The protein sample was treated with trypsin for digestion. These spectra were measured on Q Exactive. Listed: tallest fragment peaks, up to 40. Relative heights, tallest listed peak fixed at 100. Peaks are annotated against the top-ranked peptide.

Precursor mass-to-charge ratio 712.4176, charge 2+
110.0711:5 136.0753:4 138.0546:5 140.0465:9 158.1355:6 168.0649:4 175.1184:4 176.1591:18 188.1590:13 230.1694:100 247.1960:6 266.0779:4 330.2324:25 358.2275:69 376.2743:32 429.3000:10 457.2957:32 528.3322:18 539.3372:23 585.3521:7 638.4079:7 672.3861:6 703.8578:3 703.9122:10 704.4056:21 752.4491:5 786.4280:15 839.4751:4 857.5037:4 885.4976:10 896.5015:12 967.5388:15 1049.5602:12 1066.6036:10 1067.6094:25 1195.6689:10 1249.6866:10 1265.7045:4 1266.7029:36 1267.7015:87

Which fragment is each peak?
136.0753 immonium Y | 230.1694 cleaved tag | 330.2324 a1 | 358.2275 b1 | 376.2743 y1 | 429.3000 a2 | 457.2957 b2 | 528.3322 b3 | 539.3372 y2 | 585.3521 b4 | 638.4079 y3 | 672.3861 b5 | 752.4491 y4 | 786.4280 b6 | 839.4751 y5 | 857.5037 a7 | 885.4976 b7 | 896.5015 y6 | 967.5388 y7 | 1066.6036 y8

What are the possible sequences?
(tmt)-QVAGSNVYK(tmt)
Certainty: 0.99

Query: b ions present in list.
b1, b2, b3, b4, b5, b6 and b7.